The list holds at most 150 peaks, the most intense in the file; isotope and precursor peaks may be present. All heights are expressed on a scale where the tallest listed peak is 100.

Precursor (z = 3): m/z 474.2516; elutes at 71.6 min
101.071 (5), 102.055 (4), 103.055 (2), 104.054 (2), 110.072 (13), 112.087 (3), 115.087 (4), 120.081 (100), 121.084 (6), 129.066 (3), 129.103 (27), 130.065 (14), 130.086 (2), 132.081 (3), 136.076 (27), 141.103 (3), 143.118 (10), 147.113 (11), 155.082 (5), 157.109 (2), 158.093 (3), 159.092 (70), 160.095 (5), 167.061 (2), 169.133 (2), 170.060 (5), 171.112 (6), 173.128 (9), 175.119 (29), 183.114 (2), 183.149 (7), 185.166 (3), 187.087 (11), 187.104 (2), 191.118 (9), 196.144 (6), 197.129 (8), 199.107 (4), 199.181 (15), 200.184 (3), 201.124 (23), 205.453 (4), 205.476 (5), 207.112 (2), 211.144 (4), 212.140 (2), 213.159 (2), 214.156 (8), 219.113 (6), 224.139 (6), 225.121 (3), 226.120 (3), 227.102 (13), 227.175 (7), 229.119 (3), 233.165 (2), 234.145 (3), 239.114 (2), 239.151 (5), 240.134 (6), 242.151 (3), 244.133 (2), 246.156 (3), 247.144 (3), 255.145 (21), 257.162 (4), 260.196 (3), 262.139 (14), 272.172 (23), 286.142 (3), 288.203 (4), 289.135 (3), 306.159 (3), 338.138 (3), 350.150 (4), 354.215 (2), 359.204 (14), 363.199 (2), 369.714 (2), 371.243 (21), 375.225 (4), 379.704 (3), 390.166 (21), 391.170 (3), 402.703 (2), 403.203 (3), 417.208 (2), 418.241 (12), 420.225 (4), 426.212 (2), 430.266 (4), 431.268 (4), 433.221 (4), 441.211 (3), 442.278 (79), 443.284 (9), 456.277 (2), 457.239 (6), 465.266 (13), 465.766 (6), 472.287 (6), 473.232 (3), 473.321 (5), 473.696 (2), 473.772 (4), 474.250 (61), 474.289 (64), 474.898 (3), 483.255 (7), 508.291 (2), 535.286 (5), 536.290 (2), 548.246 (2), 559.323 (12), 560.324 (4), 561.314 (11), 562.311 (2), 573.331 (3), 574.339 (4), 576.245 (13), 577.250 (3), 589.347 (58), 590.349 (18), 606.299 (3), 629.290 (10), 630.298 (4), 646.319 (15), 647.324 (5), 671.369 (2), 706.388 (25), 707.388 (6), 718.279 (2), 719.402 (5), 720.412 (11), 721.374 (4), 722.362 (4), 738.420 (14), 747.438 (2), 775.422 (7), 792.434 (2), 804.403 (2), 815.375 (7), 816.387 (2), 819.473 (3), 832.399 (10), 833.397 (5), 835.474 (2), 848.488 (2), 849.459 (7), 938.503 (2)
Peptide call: KQPEYWFAVPR - 0.99
Calculated monoisotopic mass: 1419.7299 Da; Error: +2.1 ppm; Explained intensity: 55%; Backbone bonds with an ion: 9 of 10; Source protein: Nuclear receptor coactivator 7 (NCOA7, Q8NI08); Location: 687-697; Species: Homo sapiens; Observed mass: 1419.733 Da; Order not fixed by the main ion series: K1-Q2
Explained peaks: 101.071 [immonium Q]; 102.055 [immonium E]; 112.087 [immonium R-NH3]; 120.081 [b2-H2O++]; 136.076 [immonium Y]; 143.118 [int(AV-CO)]; 157.109 [y1-H2O]; 158.093 [y1-NH3]; 159.092 [immonium W]; 160.095 [immonium W 13C]; 169.133 [int(VP-CO)]; 171.112 [int(AV)]; 175.119 [y1]; 191.118 [int(FA-CO)]; 197.129 [int(VP)]; 199.107 [int(PE-CO)]; 219.113 [int(FA)]; 226.120 [int(QP)]; 227.102 [int(PE)]; 239.151 [b2-H2O]; 240.134 [b2-NH3]; 255.145 [y2-NH3]; 257.162 [b2]; 272.172 [y2]; 350.150 [int(YW)]; 354.215 [b3]; 371.243 [y3]; 379.704 [y6-NH3++]; 390.166 [int(PEY)]; 391.170 [int(PEY) 13C]; 442.278 [y4]; 443.284 [y4 13C]; 474.250 [precursor+++]; 483.255 [b4]; 576.245 [int(PEYW)]; 577.250 [int(PEYW) 13C]; 589.347 [y5]; 590.349 [y5 13C]; 629.290 [b5-NH3]; 630.298 [b5-NH3 13C]; 646.319 [b5]; 647.324 [b5 13C]; 775.422 [y6]; 804.403 [a6]; 815.375 [b6-NH3]; 832.399 [b6]; 833.397 [b6 13C]

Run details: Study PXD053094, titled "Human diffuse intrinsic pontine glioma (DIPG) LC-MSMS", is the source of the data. The sample material stems from Homo sapiens. Whole-cell lysates of DIPG cells immunoprecipitated with anti-Flag affinity gel, eluates run on SDS-PAGE, Coomassie-stained bands excised, in-gel digested and analysed by LC-MS/MS on a Q Exactive HF; database search against human UniProt at 1% FDR. The sample: material: anti-Flag immunoprecipitate from whole-cell lysate; extract: Flag affinity pull-down, SDS-PAGE gel bands. Digestion was done with trypsin. For these measurements the instrument was Q Exactive HF and fragmentation was done by HCD.